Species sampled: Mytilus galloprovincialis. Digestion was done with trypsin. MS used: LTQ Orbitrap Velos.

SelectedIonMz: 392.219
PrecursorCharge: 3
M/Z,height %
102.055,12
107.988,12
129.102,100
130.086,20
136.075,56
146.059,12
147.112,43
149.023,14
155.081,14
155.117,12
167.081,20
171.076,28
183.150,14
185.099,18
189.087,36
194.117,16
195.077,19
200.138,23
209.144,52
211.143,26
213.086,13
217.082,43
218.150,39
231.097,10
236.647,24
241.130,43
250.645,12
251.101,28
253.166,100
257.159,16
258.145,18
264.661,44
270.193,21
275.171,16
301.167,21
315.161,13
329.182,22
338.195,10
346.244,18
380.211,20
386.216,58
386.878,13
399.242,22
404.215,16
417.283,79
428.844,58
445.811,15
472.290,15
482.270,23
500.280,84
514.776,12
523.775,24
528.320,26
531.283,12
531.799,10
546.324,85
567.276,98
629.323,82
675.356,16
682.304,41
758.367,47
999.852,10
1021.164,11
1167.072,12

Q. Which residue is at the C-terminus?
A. Lysine (K)

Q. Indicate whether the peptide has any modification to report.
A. Modifications to report: none.

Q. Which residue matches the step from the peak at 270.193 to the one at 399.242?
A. Here the gap is 129.049, a match for glutamate (E) with its residue mass of 129.043.

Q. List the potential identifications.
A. LRETEEAKAK (0.99)

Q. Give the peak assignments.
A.
147.112  y1
218.150  y2
346.244  y3
417.283  y4
209.144  y4 2+
546.324  y5
675.356  y6
531.283  y9 2+
270.193  b2
399.242  b3
500.280  b4
250.645  b4 2+
629.323  b5
315.161  b5 2+
758.367  b6
514.776  b9 2+
129.102  y1-H2O
130.086  y1-NH3
200.138  y2-H2O
528.320  y5-H2O
264.661  y5-H2O 2+
329.182  y6-H2O 2+
253.166  b2-NH3
482.270  b4-H2O
472.290  a4
386.216  parent-H2O 3+
213.086  internal ET-H2O
231.097  internal ET
102.055  imm E

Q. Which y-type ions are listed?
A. y1, y2, y3, y4, y5, y6 and y9.

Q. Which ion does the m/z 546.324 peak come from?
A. m/z 546.324 corresponds to y5, i.e. the last 5 residues (EAKAK), charge 1+.